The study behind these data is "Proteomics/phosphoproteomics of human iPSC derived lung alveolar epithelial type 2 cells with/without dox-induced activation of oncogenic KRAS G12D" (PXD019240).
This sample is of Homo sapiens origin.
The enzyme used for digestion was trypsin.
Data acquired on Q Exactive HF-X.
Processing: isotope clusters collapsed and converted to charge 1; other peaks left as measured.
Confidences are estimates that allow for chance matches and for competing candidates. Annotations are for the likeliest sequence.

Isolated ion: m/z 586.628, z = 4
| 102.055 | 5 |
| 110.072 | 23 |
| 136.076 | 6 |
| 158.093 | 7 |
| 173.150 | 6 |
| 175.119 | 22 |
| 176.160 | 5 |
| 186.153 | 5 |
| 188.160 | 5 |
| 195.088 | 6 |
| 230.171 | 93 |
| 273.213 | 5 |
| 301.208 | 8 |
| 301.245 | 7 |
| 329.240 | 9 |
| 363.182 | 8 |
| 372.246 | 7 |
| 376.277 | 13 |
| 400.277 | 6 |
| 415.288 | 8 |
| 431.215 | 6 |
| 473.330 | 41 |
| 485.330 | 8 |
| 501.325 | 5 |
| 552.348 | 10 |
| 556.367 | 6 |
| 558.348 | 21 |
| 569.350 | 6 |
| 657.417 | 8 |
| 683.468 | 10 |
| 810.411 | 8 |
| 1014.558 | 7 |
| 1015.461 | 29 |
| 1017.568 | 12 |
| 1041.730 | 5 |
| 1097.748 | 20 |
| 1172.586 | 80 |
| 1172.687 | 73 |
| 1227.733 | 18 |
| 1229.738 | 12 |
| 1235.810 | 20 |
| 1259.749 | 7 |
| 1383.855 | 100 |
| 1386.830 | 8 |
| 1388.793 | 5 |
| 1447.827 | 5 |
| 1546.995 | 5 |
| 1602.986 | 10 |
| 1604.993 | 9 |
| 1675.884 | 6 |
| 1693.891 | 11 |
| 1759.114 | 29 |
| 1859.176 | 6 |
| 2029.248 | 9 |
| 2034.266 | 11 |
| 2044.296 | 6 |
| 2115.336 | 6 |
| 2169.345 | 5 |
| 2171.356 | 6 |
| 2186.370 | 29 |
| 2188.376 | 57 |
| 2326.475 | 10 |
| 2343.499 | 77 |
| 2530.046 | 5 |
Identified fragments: y(1) +K[TMT6plex] = 376.28, y(8) = 1547.00, y(11) +AQL = 1859.18, b(1) +[TMT6plex]-A = 301.21, b(2) +A = 372.25, b(3) +I = 485.33, b(4) +A = 556.37, y(2)-H2O = 415.29, y(5)-NH3++ = 501.33, a(1) = 273.21, prec = 2343.50, immonium E = 102.06, tag ion = 230.17
Rank 1: [TMT6plex]-AAIAQLNGK[TMT6plex]EVK[TMT6plex]GK[TMT6plex], 90%
Modifications: a TMT 6/10/11-plex tag on the N-terminus, a TMT 6/10/11-plex tag on K9, a TMT 6/10/11-plex tag on K12 and a TMT 6/10/11-plex tag on K14
Molecular formula: C94[13C]16H191N23[15N]4O27
Calculated mass: 2342.4821 Da
Backbone bonds with an ion: 6 of 13
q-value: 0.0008
Source protein: RNA-binding protein 14 (RBM14, Q96PK6)
Taxon: Homo sapiens
Precursor neutral mass: 2342.483 Da